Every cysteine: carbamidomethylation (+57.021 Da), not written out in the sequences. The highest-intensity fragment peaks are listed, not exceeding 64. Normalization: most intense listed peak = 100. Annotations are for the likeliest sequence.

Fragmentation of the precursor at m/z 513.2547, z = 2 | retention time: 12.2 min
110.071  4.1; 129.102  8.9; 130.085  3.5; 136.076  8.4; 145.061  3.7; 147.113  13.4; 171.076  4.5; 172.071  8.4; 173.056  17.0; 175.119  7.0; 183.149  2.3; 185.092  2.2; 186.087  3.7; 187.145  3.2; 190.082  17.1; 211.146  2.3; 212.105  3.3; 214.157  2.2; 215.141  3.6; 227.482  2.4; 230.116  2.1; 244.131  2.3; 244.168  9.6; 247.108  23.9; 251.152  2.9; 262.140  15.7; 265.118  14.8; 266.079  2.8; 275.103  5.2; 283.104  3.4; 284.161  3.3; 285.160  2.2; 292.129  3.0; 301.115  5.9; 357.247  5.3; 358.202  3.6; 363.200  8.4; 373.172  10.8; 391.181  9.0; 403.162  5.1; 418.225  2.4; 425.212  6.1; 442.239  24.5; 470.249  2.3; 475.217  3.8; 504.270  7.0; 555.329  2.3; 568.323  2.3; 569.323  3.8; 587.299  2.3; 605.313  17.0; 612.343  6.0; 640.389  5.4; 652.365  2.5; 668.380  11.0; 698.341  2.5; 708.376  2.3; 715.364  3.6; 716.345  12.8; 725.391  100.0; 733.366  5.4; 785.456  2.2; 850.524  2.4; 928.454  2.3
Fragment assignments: {"y1 +R": 175.119, "y4 +P[Oxidation]GP": 442.239, "y5 +L": 555.329, "y6 +G": 612.343, "y7 +P[Oxidation]": 725.391, "y7^2+": 363.200, "b2 +DG": 173.056, "b3 +Q": 301.115, "y4-NH3": 425.212, "y7-NH3": 708.376, "b3-H2O": 283.104, "a2": 145.061, "int. P[Oxidation]GL": 284.161}
Likeliest peptide: DGQP[Oxidation]GLP[Oxidation]GPR
Assignment confidence: 70%

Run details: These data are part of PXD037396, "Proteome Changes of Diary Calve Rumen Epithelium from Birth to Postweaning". The sample material stems from Bos taurus. The sample: strain: Holstein; material: rumen epithelium. The proteins were cleaved with trypsin. Instrument = Q Exactive HF; fragmentation = HCD.